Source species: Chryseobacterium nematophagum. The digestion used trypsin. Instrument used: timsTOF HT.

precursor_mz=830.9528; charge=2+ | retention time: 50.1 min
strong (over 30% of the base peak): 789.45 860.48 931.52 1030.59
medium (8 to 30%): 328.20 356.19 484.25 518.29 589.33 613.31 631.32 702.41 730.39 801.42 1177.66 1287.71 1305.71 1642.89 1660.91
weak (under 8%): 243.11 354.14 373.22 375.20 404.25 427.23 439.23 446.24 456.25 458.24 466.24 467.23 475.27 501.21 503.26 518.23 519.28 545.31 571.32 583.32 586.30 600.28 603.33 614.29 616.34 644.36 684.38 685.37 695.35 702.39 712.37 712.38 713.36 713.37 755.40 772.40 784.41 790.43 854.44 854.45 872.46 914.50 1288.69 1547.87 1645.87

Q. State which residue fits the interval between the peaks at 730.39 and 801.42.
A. A residue mass of 71.04, that of alanine (A), matches the observed gap of 71.03.

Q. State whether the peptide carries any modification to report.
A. No, there is none to report.

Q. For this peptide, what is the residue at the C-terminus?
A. Lysine, i.e. K.

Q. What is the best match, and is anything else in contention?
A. GGAGLQFVAASIANSGLK
Reliability: very strong, 99%
Could also be: none found

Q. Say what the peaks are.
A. 404.25 (y4), 518.29 (y5), 589.33 (y6), 702.41 (y7), 789.45 (y8), 860.48 (y9), 931.52 (y10), 1030.59 (y11), 1177.66 (y12), 1305.71 (y13), 243.11 (b4), 356.19 (b5), 484.25 (b6), 631.32 (b7), 730.39 (b8), 801.42 (b9), 872.46 (b10), 571.32 (y6-H2O), 914.50 (y10-NH3), 1287.71 (y13-H2O), 1288.69 (y13-NH3), 644.36 (y13-H2O++), 466.24 (b6-H2O), 467.23 (b6-NH3), 613.31 (b7-H2O), 614.29 (b7-NH3), 712.38 (b8-H2O), 713.36 (b8-NH3), 784.41 (b9-NH3), 854.45 (b10-H2O), 328.20 (a5), 603.33 (a7), 702.39 (a8), 1660.91 (precursor), 375.20 (int QFV), 446.24 (int GLQF)